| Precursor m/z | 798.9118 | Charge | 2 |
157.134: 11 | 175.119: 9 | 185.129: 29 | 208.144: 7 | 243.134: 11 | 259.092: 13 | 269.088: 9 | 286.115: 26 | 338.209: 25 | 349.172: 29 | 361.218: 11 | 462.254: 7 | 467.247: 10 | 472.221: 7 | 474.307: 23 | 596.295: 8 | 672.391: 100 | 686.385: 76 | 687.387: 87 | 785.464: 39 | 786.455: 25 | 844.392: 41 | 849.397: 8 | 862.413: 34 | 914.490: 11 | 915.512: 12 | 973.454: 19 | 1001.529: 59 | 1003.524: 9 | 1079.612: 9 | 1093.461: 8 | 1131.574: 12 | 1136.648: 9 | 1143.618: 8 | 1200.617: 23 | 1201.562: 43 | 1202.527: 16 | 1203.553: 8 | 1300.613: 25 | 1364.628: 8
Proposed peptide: [Gln->pyro-Glu]-QLLEESEVPDTVVR (99%)
Molecular formula: C69H113N17O26
Error: +3.0 ppm
Neutral mass: 1595.809 Da
What each peak is:
- 175.12: y1
- 474.31: y4
- 686.39: y6
- 914.49: y8
- 1001.53: y9
- 338.21: b3
- 467.25: b4
- 596.30: b5

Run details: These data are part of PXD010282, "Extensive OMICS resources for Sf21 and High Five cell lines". The study's record names Spodoptera frugiperda and Trichoplusia ni. Recorded for this sample: strain: High Five; material: cells; extract: tryptic peptides, high pH reversed-phase prefractionated; method: MaxQuant Andromeda peak list, HCD FTMS. Protease: trypsin. Where isotope peaks gave a fragment's charge, it was converted to its singly charged m/z.